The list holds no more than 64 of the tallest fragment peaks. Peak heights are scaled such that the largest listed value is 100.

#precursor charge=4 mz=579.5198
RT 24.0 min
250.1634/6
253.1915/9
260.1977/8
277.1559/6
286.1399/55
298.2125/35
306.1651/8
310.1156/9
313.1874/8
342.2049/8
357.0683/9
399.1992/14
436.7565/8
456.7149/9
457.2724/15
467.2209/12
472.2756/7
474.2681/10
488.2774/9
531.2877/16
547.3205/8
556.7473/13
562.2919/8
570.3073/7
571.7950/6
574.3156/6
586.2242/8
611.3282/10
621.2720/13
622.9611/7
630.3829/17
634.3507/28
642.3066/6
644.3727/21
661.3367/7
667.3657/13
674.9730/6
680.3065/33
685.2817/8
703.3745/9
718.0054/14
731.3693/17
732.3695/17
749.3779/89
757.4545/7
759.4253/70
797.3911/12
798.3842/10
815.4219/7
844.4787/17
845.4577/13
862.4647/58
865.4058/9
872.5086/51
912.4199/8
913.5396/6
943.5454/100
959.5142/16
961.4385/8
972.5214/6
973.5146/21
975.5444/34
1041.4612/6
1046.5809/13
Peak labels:
474.2681  y4
611.3282  y5
306.1651  y5²⁺
797.3911  y7
399.1992  y7²⁺
912.4199  y8
456.7149  y8²⁺
1041.4612  y9
556.7473  y10²⁺
621.2720  y11²⁺
865.4058  y15²⁺
622.9611  y16³⁺
680.3065  y18³⁺
718.0054  y19³⁺
277.1559  b2
961.4385  b8
Sequences that fit: {"YLN(deam)GHFEVIEAEDGEHGLER": "fairly high, 95%"}
Modifications: deamidation on N3
Elemental formula: C101H147N27O36
Explained intensity: 16%
Bond coverage: 12 of 19
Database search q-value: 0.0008
Order not shown by the fragments: N3-G4, F6-V8, G14-E15, G17-R20

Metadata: The sample under study is from Myxococcus xanthus. Conditions of this sample: material: cells; treatment: biotin 100 µM and cephalexin 35 µg/ml; time: 4 h; medium: 1% CTT liquid medium; extract: streptavidin enrichment of biotinylated proteins, on-bead tryptic digest. Enzyme used for proteolysis: trypsin. MS instrument: Orbitrap Exploris 480 | fragmentation: HCD.